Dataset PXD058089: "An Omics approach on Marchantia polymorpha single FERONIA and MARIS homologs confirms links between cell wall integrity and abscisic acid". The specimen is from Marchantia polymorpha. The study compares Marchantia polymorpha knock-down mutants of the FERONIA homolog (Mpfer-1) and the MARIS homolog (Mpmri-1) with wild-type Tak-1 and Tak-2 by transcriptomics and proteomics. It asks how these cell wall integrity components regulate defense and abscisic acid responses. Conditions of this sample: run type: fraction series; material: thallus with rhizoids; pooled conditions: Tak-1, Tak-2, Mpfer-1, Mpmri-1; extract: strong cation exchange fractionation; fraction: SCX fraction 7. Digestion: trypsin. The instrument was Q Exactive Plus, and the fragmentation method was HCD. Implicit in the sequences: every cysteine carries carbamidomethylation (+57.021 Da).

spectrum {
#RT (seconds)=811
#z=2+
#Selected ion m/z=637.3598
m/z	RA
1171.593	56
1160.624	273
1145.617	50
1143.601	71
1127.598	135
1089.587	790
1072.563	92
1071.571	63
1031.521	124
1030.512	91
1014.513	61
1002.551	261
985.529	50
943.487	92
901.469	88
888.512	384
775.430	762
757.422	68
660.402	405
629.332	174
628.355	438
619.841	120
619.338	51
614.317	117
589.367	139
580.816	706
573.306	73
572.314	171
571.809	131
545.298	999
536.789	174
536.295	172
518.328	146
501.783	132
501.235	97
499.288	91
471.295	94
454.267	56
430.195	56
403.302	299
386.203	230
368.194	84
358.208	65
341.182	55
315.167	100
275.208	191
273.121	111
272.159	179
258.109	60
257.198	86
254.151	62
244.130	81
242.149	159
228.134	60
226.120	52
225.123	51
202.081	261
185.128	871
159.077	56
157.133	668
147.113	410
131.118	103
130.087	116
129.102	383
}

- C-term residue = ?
  K, that is, lysine.

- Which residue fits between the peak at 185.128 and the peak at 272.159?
  The residue mass of serine (S) is 87.032, which matches the gap of 87.031.

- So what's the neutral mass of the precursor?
  The calculation (m/z − 1.00728) × 2 returns 1272.705 Da.

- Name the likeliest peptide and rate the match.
  IASNLDAADKKK (confidence 99%)

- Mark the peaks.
  147.113 y(1); 275.208 y(2); 403.302 y(3); 518.328 y(4); 589.367 y(5); 660.402 y(6); 775.430 y(7); 888.512 y(8); 1002.551 y(9); 501.783 y(9)²⁺; 1089.587 y(10); 545.298 y(10)²⁺; 1160.624 y(11); 580.816 y(11)²⁺; 185.128 b(2); 272.159 b(3); 386.203 b(4); 499.288 b(5); 614.317 b(6); 1127.598 b(11); 129.102 y(1)-H2O; 130.087 y(1)-NH3; 257.198 y(2)-H2O; 757.422 y(7)-H2O; 985.529 y(9)-NH3; 1071.571 y(10)-H2O; 1072.563 y(10)-NH3; 536.295 y(10)-H2O²⁺; 536.789 y(10)-NH3²⁺; 1143.601 y(11)-NH3; 571.809 y(11)-H2O²⁺; 254.151 b(3)-H2O; 368.194 b(4)-H2O; 157.133 a(2); 358.208 a(4); 471.295 a(5); 628.355 prec-H2O²⁺; 159.077 internal AS; 202.081 internal SN; 228.134 internal NL; 244.130 internal DK; 258.109 internal DAA; 273.121 internal ASN; 315.167 internal SNL; 430.195 internal SNLD; 572.314 y(11)-H2O²⁺ M+1

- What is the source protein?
  Uncharacterized protein (AXG93_3506s1130, A0A176VKF2), residues 564 to 575.

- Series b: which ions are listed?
  b2, b3, b4, b5, b6 and b11.

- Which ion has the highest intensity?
  At m/z 545.298 the ion is y(10)²⁺, which denotes the last 10 residues (SNLDAADKKK), charge 2+.

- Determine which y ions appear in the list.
  y1, y2, y3, y4, y5, y6, y7, y8, y9, y10 and y11.